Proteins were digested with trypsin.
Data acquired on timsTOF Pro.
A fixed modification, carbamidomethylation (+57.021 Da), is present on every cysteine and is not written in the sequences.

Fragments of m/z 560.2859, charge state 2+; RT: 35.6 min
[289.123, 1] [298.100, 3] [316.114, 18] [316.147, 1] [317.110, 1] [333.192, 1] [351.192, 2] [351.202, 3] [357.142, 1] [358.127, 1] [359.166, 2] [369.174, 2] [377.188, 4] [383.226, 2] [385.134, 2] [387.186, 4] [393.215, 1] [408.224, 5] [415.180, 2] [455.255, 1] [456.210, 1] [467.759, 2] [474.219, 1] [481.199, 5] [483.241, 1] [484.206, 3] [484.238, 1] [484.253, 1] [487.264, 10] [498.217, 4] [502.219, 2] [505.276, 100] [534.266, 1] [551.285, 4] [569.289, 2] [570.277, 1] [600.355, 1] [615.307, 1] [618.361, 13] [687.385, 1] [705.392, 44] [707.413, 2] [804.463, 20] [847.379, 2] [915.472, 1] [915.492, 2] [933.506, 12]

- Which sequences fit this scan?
  GEEVSIPGFGK, probability 0.99

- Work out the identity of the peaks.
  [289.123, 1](unassigned) [298.100, 3](b3-H2O) [316.114, 18](b3) [316.147, 1](unassigned) [317.110, 1](unassigned) [333.192, 1](y3-H2O) [351.192, 2](unassigned) [351.202, 3](y3) [357.142, 1](unassigned) [358.127, 1](unassigned) [359.166, 2](unassigned) [369.174, 2](unassigned) [377.188, 4](unassigned) [383.226, 2](unassigned) [385.134, 2](unassigned) [387.186, 4](a4) [393.215, 1](unassigned) [408.224, 5](y4) [415.180, 2](b4) [455.255, 1](unassigned) [456.210, 1](unassigned) [467.759, 2](unassigned) [474.219, 1](a5) [481.199, 5](unassigned) [483.241, 1](unassigned) [484.206, 3](b5-H2O) [484.238, 1](unassigned) [484.253, 1](unassigned) [487.264, 10](unassigned) [498.217, 4](unassigned) [502.219, 2](b5) [505.276, 100](y5) [534.266, 1](unassigned) [551.285, 4](precursor-H2O^2+) [569.289, 2](unassigned) [570.277, 1](unassigned) [600.355, 1](unassigned) [615.307, 1](unassigned) [618.361, 13](y6) [687.385, 1](y7-H2O) [705.392, 44](y7) [707.413, 2](unassigned) [804.463, 20](y8) [847.379, 2](unassigned) [915.472, 1](unassigned) [915.492, 2](y9-H2O) [933.506, 12](y9)

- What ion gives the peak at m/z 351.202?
  m/z 351.202: y3, the last 3 residues (FGK), charge 1+.

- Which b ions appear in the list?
  b3, b4 and b5.